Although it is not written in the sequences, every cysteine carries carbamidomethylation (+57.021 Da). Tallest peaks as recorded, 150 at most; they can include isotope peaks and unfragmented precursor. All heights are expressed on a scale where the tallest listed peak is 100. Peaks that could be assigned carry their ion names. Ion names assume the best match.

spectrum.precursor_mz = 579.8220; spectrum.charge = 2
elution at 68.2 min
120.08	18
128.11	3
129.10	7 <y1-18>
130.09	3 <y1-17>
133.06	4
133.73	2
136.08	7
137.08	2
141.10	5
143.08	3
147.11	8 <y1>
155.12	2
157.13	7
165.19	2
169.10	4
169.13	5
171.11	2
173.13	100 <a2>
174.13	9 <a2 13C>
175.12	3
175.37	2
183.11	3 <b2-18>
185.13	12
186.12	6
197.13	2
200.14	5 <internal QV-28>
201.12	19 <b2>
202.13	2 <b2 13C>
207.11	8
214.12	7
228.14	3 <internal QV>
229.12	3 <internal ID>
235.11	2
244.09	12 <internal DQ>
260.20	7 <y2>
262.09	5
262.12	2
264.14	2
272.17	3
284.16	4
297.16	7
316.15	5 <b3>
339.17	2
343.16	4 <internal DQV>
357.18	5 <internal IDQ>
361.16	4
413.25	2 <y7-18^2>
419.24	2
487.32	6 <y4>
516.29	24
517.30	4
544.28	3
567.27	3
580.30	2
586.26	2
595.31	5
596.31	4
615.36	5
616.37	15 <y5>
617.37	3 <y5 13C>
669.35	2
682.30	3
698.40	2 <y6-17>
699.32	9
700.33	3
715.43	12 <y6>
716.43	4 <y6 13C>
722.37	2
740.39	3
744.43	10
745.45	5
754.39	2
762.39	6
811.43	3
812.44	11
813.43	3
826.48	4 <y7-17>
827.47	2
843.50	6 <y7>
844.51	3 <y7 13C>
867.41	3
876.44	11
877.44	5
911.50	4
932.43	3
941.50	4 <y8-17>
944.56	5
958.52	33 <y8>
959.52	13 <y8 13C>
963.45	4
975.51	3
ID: SIDQVENLIK (0.99)
Molecular formula: C50H87N13O18 | Monoisotopic mass: 1157.6292 Da | Share of listed intensity explained: 51% | Bond coverage: 7 of 9 | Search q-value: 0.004 | Precursor neutral mass: 1157.629 Da

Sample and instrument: Protease: trypsin. Mass spectrometer: Q Exactive HF.